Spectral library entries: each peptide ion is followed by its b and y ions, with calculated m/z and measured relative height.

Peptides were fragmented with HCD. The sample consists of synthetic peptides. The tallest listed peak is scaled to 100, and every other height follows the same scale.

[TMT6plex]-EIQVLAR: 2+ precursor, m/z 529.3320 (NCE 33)
- 175.119:100 "y1+"
- 246.156:7 "y2+"
- 359.213:34 "b1+"
- 458.309:6 "y4+"
- 472.297:20 "b2+"
- 586.367:12 "y5+"
- 600.355:60 "b3+"
- 699.424:83 "b4+"
- 812.508:35 "b5+"
- 883.545:20 "b6+"

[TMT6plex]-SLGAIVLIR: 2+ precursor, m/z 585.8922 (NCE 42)
- 175.119:100 "y1+"
- 288.203:10 "y2+"
- 317.202:30 "b1+"
- 401.287:9 "y3+"
- 430.286:10 "b2+"
- 487.308:20 "b3+"
- 500.355:7 "y4+"
- 558.345:81 "b4+"
- 613.440:4 "y5+"
- 671.429:99 "b5+"
- 684.477:4 "y6+"
- 741.498:20 "y7+"
- 770.497:68 "b6+"
- 854.582:16 "y8+"
- 883.581:23 "b7+"

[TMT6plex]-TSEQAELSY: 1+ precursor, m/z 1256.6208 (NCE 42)
- 182.081:2 "y1+"
- 269.113:3 "y2+"
- 331.218:47 "b1+"
- 418.250:42 "b2+"
- 547.292:95 "b3+"
- 675.351:100 "b4+"
- 746.388:38 "b5+"
- 875.431:21 "b6+"
- 988.515:1 "b7+"

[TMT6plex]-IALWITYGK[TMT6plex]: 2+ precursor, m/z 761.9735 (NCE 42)
- 343.254:74 "b1+"
- 376.276:42 "y1+"
- 414.291:100 "b2+"
- 433.297:47 "y2+"
- 527.375:75 "b3+"
- 596.361:34 "y3+"
- 697.408:41 "y4+"
- 713.455:34 "b4+"
- 810.492:21 "y5+"
- 826.539:10 "b5+"
- 927.586:11 "b6+"
- 996.572:18 "y6+"

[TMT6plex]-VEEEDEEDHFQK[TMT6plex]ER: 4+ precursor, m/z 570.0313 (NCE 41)
- 175.119:33 "y1+"
- 304.162:5 "y2+"
- 329.239:53 "b1+"
- 331.213:5 "y3++"
- 358.540:16 "y6+++"
- 395.243:19 "y4++"
- 396.882:4 "y7+++"
- 458.281:97 "b2+"
- 468.777:71 "y5++"
- 537.306:100 "y6++"
- 587.324:83 "b3+"
- 594.820:34 "y7++"
- 659.341:27 "y8++"
- 661.419:4 "y3+"
- 671.286:2 "b9++"
- 716.366:29 "b4+"
- 723.862:15 "y9++"
- 781.376:15 "y10++"
- 789.478:6 "y4+"
- 831.393:58 "b5+"
- 845.897:4 "y11++"
- 910.418:1 "y12++"
- 936.546:9 "y5+"
- 960.436:12 "b6+"
- 974.940:1 "y13++"
- 1073.605:1 "y6+"
- 1089.479:3 "b7+"
- 1204.505:8 "b8+"

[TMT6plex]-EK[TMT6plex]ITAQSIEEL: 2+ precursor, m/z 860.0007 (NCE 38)
- 132.102:6 "y1+"
- 261.145:1 "y2+"
- 359.213:5 "b1+"
- 390.187:1 "y3+"
- 501.323:19 "b5++"
- 565.353:65 "b6++"
- 608.869:100 "b7++"
- 665.411:22 "b8++"
- 716.471:7 "b2+"
- 729.932:35 "b9++"
- 794.453:15 "b10++"
- 829.555:5 "b3+"
- 930.602:5 "b4+"
- 1001.640:7 "b5+"
- 1129.698:8 "b6+"
- 1216.730:7 "b7+"
- 1329.814:2 "b8+"

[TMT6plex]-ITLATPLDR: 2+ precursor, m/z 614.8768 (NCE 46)
- 175.119:100 "y1+"
- 290.146:7 "y2+"
- 343.254:30 "b1+"
- 403.230:1 "y3+"
- 444.302:37 "b2+"
- 500.283:18 "y4+"
- 557.386:36 "b3+"
- 601.330:3 "y5+"
- 628.423:34 "b4+"
- 672.367:4 "y6+"
- 729.471:12 "b5+"
- 785.452:4 "y7+"
- 886.499:8 "y8+"

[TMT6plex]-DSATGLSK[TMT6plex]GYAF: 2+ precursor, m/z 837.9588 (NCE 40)
- 166.086:6 "y1+"
- 237.123:5 "y2+"
- 345.197:100 "b1+"
- 432.229:64 "b2+"
- 503.266:58 "b3+"
- 604.314:40 "b4+"
- 609.858:26 "b8++"
- 638.369:33 "b9++"
- 661.335:62 "b5+"
- 719.901:26 "b10++"
- 755.419:11 "b11++"
- 774.419:44 "b6+"
- 814.466:18 "y5+"
- 861.452:24 "b7+"
- 901.498:24 "y6+"
- 1014.582:8 "y7+"
- 1071.604:14 "y8+"
- 1172.651:8 "y9+"
- 1330.720:6 "y11+"